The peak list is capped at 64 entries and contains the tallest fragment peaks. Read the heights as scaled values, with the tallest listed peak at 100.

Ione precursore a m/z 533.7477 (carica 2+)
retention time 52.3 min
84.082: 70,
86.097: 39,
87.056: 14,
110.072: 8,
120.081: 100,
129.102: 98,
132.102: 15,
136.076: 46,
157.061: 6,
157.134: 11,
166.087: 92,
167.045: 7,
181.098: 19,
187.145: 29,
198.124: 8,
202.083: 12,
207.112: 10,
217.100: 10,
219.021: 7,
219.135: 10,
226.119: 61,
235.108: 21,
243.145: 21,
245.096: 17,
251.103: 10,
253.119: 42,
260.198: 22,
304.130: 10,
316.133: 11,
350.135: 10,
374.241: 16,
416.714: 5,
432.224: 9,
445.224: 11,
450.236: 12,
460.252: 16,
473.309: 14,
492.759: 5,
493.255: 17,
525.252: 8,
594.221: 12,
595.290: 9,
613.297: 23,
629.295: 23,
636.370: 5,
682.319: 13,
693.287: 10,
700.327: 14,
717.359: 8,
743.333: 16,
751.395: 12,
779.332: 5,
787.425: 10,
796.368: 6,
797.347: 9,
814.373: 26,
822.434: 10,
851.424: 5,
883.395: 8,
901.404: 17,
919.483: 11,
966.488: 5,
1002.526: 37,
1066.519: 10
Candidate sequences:
1. KSFSYSNSF (99%)
PTMs: none | Molecular formula: C49H67N11O16 | Calculated mass: 1065.4767 Da | Matched intensity: 44% | Protein: Zinc finger protein 266 (ZNF266, Q14584) | Species: Homo sapiens | Observed mass: 1065.481 Da | Residues the ladder does not order: K1-S4
Assignments:
84.082: 70 [immonium K-NH3],
86.097: 39 [?],
87.056: 14 [immonium N],
110.072: 8 [?],
120.081: 100 [immonium F],
129.102: 98 [?],
132.102: 15 [?],
136.076: 46 [immonium Y],
157.061: 6 [?],
157.134: 11 [?],
166.087: 92 [y1+],
167.045: 7 [?],
181.098: 19 [?],
187.145: 29 [?],
198.124: 8 [b2-H2O+],
202.083: 12 [?],
207.112: 10 [?],
217.100: 10 [?],
219.021: 7 [?],
219.135: 10 [?],
226.119: 61 [?],
235.108: 21 [y2-H2O+],
243.145: 21 [?],
245.096: 17 [?],
251.103: 10 [?],
253.119: 42 [y2+],
260.198: 22 [?],
304.130: 10 [?],
316.133: 11 [?],
350.135: 10 [y3-NH3+],
374.241: 16 [?],
416.714: 5 [?],
432.224: 9 [b4-H2O+],
445.224: 11 [?],
450.236: 12 [b4+],
460.252: 16 [?],
473.309: 14 [?],
492.759: 5 [?],
493.255: 17 [?],
525.252: 8 [?],
594.221: 12 [?],
595.290: 9 [b5-H2O+],
613.297: 23 [b5+],
629.295: 23 [?],
636.370: 5 [?],
682.319: 13 [b6-H2O+],
693.287: 10 [?],
700.327: 14 [b6+],
717.359: 8 [?],
743.333: 16 [?],
751.395: 12 [?],
779.332: 5 [?],
787.425: 10 [?],
796.368: 6 [b7-H2O+],
797.347: 9 [b7-NH3+],
814.373: 26 [b7+],
822.434: 10 [?],
851.424: 5 [?],
883.395: 8 [b8-H2O+],
901.404: 17 [b8+],
919.483: 11 [?],
966.488: 5 [?],
1002.526: 37 [?],
1066.519: 10 [?]
Probable second peptide in the scan: M[Oxidation]PADYVNKL [z=2] - 132.102 y1+, 245.096 b2+, 260.198 y2+, 316.133 b3+, 374.241 y3+, 473.309 y4+, 594.221 b5+, 636.370 y5+, 693.287 b6+, 751.395 y6+, 822.434 y7+, 919.483 y8+

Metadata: Source organism: Homo sapiens. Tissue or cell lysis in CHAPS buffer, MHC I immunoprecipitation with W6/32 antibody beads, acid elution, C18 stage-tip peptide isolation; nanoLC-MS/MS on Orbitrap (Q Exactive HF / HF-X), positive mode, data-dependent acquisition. Sample conditions: extract: MHC class I immunoprecipitated peptides. Enzyme field: none; sample not digested.